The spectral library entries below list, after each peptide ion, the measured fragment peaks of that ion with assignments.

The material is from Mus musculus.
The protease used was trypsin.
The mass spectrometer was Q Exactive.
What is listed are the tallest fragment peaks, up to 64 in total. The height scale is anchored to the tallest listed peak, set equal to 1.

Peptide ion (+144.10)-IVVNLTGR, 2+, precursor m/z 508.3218
110.071, 0.07
112.087, 0.04 [imm. R-NH3]
120.081, 0.08
136.076, 0.09
145.108, 0.38 [cleaved tag]
145.114, 0.05
158.092, 0.10 [y1-NH3]
159.092, 0.05
166.053, 0.04
173.092, 0.03
174.136, 0.03
175.119, 0.30 [y1]
202.130, 0.09
213.160, 0.03
214.119, 0.05 [internal VN]
215.114, 0.05 [y2-NH3]
218.162, 0.05
228.134, 0.04 [internal NL]
230.198, 0.10 [a1]
232.140, 0.07 [y2]
246.157, 0.04
258.193, 0.23 [b1]
273.204, 0.07
291.215, 0.34
298.176, 0.03
301.199, 0.10
313.187, 0.09 [internal VVN]
316.161, 0.09 [y3-NH3]
320.160, 0.04
327.201, 0.03 [internal VNL]
333.188, 0.08 [y3]
344.171, 0.05
357.262, 0.14 [b2]
404.299, 0.16
426.271, 0.06 [internal VVNL]
436.267, 0.05
446.272, 0.06 [y4]
456.330, 0.08 [b3]
464.262, 0.10
502.264, 0.03
543.288, 0.06 [y5-NH3]
543.328, 0.05
551.368, 0.13
560.315, 0.27 [y5]
570.374, 0.17 [b4]
583.338, 0.03
611.332, 0.05
656.412, 0.03
659.384, 0.44 [y6]
683.457, 0.05 [b5]
684.418, 0.11
714.431, 0.11
741.432, 0.04 [y7-NH3]
758.393, 0.03
758.452, 0.88 [y7]
771.451, 0.14
799.380, 0.03
827.508, 0.03
828.469, 0.03
854.504, 0.04
870.420, 0.06
870.521, 0.09
871.536, 1.00
872.497, 0.37
ID confidence: 0.99